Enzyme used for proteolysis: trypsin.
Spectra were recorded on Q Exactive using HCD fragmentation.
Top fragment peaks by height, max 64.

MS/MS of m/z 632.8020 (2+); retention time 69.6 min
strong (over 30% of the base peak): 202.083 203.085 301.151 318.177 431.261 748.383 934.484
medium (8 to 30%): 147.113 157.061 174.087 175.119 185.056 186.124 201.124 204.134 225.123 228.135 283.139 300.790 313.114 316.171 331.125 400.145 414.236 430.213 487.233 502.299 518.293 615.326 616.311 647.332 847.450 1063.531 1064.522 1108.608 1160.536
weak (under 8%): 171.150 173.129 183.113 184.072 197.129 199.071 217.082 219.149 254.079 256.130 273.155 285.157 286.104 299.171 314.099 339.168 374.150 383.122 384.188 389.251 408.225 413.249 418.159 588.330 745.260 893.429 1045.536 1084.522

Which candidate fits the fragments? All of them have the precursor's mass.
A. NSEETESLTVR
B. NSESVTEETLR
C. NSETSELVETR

B, sequence NSESVTEETLR. Count the b and y ions that match: 5 for A, 11 for B and 5 for C.

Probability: 99%
Peak assignments: [(175.119, "y1"), (389.251, "y3"), (518.293, "y4"), (647.332, "y5"), (748.383, "y6"), (847.450, "y7"), (934.484, "y8"), (1063.531, "y9"), (202.083, "b2"), (331.125, "b3"), (418.159, "b4"), (184.072, "b2-H2O"), (185.056, "b2-NH3"), (313.114, "b3-H2O"), (314.099, "b3-NH3"), (400.145, "b4-H2O"), (174.087, "a2")]